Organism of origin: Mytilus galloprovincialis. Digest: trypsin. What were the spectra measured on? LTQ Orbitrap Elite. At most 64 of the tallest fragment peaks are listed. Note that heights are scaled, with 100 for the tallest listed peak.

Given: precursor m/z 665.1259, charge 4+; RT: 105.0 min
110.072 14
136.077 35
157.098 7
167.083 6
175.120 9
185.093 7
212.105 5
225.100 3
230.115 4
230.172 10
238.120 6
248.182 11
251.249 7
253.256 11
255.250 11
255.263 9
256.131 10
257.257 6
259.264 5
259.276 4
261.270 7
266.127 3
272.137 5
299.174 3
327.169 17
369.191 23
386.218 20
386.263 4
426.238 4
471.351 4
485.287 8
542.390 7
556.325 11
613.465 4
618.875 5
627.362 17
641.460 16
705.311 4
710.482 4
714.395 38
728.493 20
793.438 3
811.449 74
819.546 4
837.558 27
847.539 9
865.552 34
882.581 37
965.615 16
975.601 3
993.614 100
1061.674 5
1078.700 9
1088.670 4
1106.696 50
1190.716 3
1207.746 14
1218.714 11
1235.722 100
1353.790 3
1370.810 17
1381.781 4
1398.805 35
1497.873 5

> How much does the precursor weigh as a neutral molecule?
2656.474 Da [(m/z − 1.00728) × 4].

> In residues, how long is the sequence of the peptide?
A total of 22 residues.

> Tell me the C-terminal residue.
Residue: arginine (R).

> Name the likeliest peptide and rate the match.
#1 IK[TMT6plex]AVSHQLEYVYSVPSAAVPNR (99%)

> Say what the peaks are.
m/z 110.072: Imm-H
m/z 136.077: Imm-Y
m/z 157.098: int. PS-CO
m/z 167.083: int. PS-H2O
m/z 175.120: y1
m/z 185.093: int. PS
m/z 212.105: int. PN
m/z 225.100: int. SH
m/z 230.115: int. SAA
m/z 230.172: whole tag
m/z 238.120: int. PSA-H2O
m/z 256.131: int. PSA
m/z 266.127: int. HQ
m/z 272.137: y2-NH3
m/z 327.169: int. PSAA
m/z 369.191: y3-NH3
m/z 386.218: y3
m/z 426.238: int. PSAAV
m/z 471.351: b2
m/z 485.287: y4
m/z 542.390: b3
m/z 556.325: y5
m/z 613.465: a4
m/z 627.362: y6
m/z 641.460: b4
m/z 710.482: b5-H2O
m/z 714.395: y7
m/z 728.493: b5
m/z 793.438: y8-H2O
m/z 811.449: y8
m/z 837.558: a6
m/z 847.539: b6-H2O
m/z 865.552: b6
m/z 965.615: a7
m/z 975.601: b7-H2O
m/z 993.614: b7
m/z 1078.700: a8
m/z 1106.696: b8
m/z 1218.714: b9-NH3
m/z 1370.810: a10
m/z 1381.781: b10-NH3
m/z 1398.805: b10
m/z 1497.873: b11

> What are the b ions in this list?
b2, b3, b4, b5, b6, b7, b8, b10 and b11.

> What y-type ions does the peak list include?
y1, y3, y4, y5, y6, y7 and y8.